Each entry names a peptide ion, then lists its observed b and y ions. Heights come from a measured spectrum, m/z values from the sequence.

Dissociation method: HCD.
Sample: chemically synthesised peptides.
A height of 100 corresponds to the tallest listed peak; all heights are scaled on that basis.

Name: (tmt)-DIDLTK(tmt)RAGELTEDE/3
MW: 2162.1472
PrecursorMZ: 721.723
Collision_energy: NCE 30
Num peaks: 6
148.060 20 y1+
263.087 20 y2+
345.197 30 b1+
573.308 100 b3+
795.930 90 y12++
909.986 20 y14++

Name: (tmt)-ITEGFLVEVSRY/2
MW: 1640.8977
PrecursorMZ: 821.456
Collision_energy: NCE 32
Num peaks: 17
343.254 53 b1+
444.302 14 b2+
524.283 33 y4+
573.345 19 b3+
630.366 11 b4+
653.325 8 y5+
730.919 41 b11++
752.394 9 y6+
777.434 35 b5+
865.478 9 y7+
890.518 42 b6+
989.587 25 b7+
1069.568 47 y9+
1118.630 61 b8+
1198.610 29 y10+
1217.698 11 b9+
1299.658 100 y11+

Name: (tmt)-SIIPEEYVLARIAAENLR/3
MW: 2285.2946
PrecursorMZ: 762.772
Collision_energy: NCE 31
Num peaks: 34
175.119 58 y1+
288.203 8 y2+
317.202 31 b1+
402.246 42 y3+
430.286 41 b2+
471.778 3 y8++
507.296 3 y9++
531.289 34 y4+
543.370 94 b3+
563.838 5 y10++
602.326 16 y5+
613.372 4 y11++
673.363 29 y6+
694.904 87 y12++
750.935 29 b11++
759.425 48 y13++
769.466 26 b5+
786.447 29 y7+
807.477 9 b12++
823.947 3 y14++
842.995 21 b13++
872.473 100 y15++
878.514 16 b14++
898.508 63 b6+
929.015 45 y16++
943.035 65 b15++
985.557 33 y17++
1000.057 51 b16++
1056.599 43 b17++
1061.572 26 b7+
1126.669 2 y10+
1160.640 16 b8+
1273.724 4 b9+
1344.761 2 b10+

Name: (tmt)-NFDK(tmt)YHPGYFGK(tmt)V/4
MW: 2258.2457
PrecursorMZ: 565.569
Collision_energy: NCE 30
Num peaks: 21
340.221 2 y4++
421.901 9 b6+++
454.252 2 b7+++
473.259 20 b8+++
475.344 4 y2+
482.287 4 b4++
498.789 48 y7++
527.614 17 b9+++
532.366 31 y3+
551.989 3 y10+++
563.818 26 b5++
576.636 6 b10+++
595.644 3 b11+++
606.308 4 b3+
632.348 100 b6++
679.434 22 y4+
709.385 2 b8++
790.917 2 b9++
842.497 9 y5+
899.519 8 y6+
996.572 5 y7+

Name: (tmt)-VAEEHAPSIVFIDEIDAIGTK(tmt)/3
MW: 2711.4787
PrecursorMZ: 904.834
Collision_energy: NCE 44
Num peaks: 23
329.239 16 b1+
376.276 23 y1+
398.214 84 b5++
400.276 15 b2+
433.732 41 b6++
477.323 11 y2+
482.258 7 b7++
525.775 17 b8++
529.318 37 b3+
534.345 35 y3+
582.317 4 b9++
631.851 3 b10++
647.429 11 y4+
658.361 100 b4+
718.466 11 y5+
795.420 45 b5+
833.493 7 y6+
866.457 34 b6+
946.577 3 y7+
1050.542 1 b8+
1075.620 1 y8+
1163.626 1 b9+
1190.647 1 y9+

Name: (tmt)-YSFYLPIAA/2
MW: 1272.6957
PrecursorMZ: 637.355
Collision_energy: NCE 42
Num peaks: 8
161.092 12 y2+
274.176 1 y3+
371.229 4 y4+
393.234 13 b1+
480.266 27 b2+
627.334 74 b3+
790.397 100 b4+
903.481 35 b5+

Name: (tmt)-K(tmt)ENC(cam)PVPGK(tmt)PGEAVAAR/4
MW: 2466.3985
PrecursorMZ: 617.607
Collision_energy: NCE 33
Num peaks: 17
175.119 21 y1+
358.739 14 b2++
415.760 14 b3++
416.262 7 y4+
487.299 7 y5+
495.776 36 b4++
544.302 14 b5++
566.671 29 b9+++
593.836 64 b6++
641.377 100 y11++
661.043 14 b12+++
684.722 7 b13+++
717.745 7 b14+++
739.438 29 y13++
741.424 14 b15+++
765.103 14 b16+++
770.416 50 y8+

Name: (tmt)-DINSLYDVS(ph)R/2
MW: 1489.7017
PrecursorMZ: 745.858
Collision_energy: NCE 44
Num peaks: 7
175.119 24 y1+
345.197 100 b1+
458.281 21 b2+
572.324 42 b3+
659.356 49 b4+
772.440 12 b5+
1050.531 6 b7+

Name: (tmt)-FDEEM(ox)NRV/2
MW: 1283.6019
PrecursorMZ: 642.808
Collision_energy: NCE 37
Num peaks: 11
274.187 7 y2+
377.239 26 b1+
388.230 16 y3+
492.266 100 b2+
584.269 26 b7++
621.308 50 b3+
750.351 78 b4+
793.351 12 y6+
897.386 7 b5+
908.378 6 y7+
1011.429 6 b6+

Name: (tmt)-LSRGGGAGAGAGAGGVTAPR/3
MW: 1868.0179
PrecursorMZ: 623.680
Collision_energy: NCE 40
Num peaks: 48
175.119 24 y1+
272.172 31 y2+
293.697 8 b3++
329.188 2 y7++
343.209 15 y3+
343.254 10 b1+
350.719 2 b5++
379.230 4 b6++
414.748 4 b7++
430.286 4 b2+
443.259 14 b8++
444.257 33 y4+
478.777 13 b9++
507.288 44 b10++
542.807 25 b11++
543.325 19 y5+
571.317 71 b12++
585.305 1 y15++
586.387 2 b3+
600.346 18 y6+
606.836 28 b13++
635.347 36 b14++
657.368 62 y7+
663.857 100 b15++
713.392 22 b16++
720.377 3 y18++
728.405 23 y8+
757.452 1 b6+
763.915 19 b17++
785.426 64 y9+
799.434 4 b18++
847.960 11 b19++
856.464 86 y10+
885.510 8 b8+
913.485 38 y11+
956.547 5 b9+
984.522 11 y12+
1013.569 12 b10+
1041.544 17 y13+
1084.606 4 b11+
1112.581 5 y14+
1141.628 7 b12+
1169.602 6 y15+
1212.665 3 b13+
1226.624 5 y16+
1269.686 2 b14+
1283.645 15 y17+
1326.708 9 b15+

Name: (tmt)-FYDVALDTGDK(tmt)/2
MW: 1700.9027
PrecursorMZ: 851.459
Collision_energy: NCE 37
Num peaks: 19
376.276 69 y1+
377.239 30 b1+
491.303 5 y2+
540.302 14 b2+
548.324 14 y3+
649.372 39 y4+
655.329 100 b3+
754.397 29 b4+
764.399 16 y5+
825.434 28 b5+
877.483 12 y6+
938.518 9 b6+
948.520 14 y7+
1047.588 15 y8+
1053.545 21 b7+
1154.593 2 b8+
1162.615 6 y9+
1325.679 8 y10+
1326.641 10 b10+